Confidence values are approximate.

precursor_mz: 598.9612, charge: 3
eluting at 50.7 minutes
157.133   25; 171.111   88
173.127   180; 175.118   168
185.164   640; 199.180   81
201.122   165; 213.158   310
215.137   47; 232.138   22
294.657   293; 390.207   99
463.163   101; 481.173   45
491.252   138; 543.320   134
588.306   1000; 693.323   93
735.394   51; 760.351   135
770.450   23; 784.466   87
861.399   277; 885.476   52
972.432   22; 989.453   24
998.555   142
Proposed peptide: VIEGFM(ox)IQTGDPTGTGR, 99%
Mods: oxidation on M6
Chemical formula: C76H123N21O27S
Error: -0.0 ppm
Bonds covered: 10 of 16
Observed mass: 1793.862 Da
Order not fixed by the main ion series: V1-I2, E3-M6, G10-D11, G14-T15
Peak labels: 175.118 = y1 | 232.138 = y2 | 390.207 = y4 | 491.252 = y5 | 588.306 = y6 | 294.657 = y6++ | 760.351 = y8 | 861.399 = y9 | 989.453 = y10 | 213.158 = b2 | 693.323 = b6 | 972.432 = y10-NH3 | 185.164 = a2 | 481.173 = EGFM(ox) internal

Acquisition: Calculus demineralized in EDTA, SP3 protocol (GuHCl, TCEP, CAA, magnetic beads), trypsin digestion, C18 StageTip desalting; nanoACQUITY C18 HSS T3 nanoLC, Q Exactive DDA top-12 HCD, positive mode. Sample details: extract: SP3 protein extraction, tryptic peptides. The peptides result from digestion with trypsin. The data come from Q Exactive.